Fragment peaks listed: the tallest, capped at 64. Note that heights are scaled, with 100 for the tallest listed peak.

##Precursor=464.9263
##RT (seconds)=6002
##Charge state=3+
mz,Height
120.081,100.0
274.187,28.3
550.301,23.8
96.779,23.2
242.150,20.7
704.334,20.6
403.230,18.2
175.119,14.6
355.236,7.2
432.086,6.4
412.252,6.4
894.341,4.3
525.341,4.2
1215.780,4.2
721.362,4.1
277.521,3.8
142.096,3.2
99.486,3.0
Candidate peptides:
#1 IQLIGFGNFEVR (confident)
Modified residues: none | Elemental formula: C65H101N17O17 | Calculated monoisotopic mass: 1391.7561 Da | Precursor mass error: +0.7 ppm | Intensity explained: 82% | Cleavages seen: 8 of 11 | From protein: DNA-binding protein HU 1 (hbs, P08821) | Position in protein: 42-53 | Residues the ladder does not order: I1-Q2, I4-G5, G7-N8
Fragment ions:
m/z 120.081: immonium F
m/z 274.187: y(2)
m/z 550.301: y(4)
m/z 242.150: b(2)
m/z 704.334: y(6)-NH3
m/z 403.230: y(3)
m/z 175.119: y(1)
m/z 355.236: b(3)
m/z 525.341: b(5)
m/z 721.362: y(6)

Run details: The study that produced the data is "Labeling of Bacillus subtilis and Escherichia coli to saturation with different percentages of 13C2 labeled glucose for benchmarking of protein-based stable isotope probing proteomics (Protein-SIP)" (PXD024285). Species in the dataset: Escherichia coli and Bacillus subtilis subsp. subtilis 6051-HGW. Conditions of this sample: strain: ATCC 6051; material: cells; medium: Bacillus minimal medium with glucose; treatment: glucose-2-13C labeling; dose: 0% 13C2 glucose (natural abundance). Protein cleavage by trypsin. Fragmentation was carried out by HCD, with Q Exactive Plus as the instrument.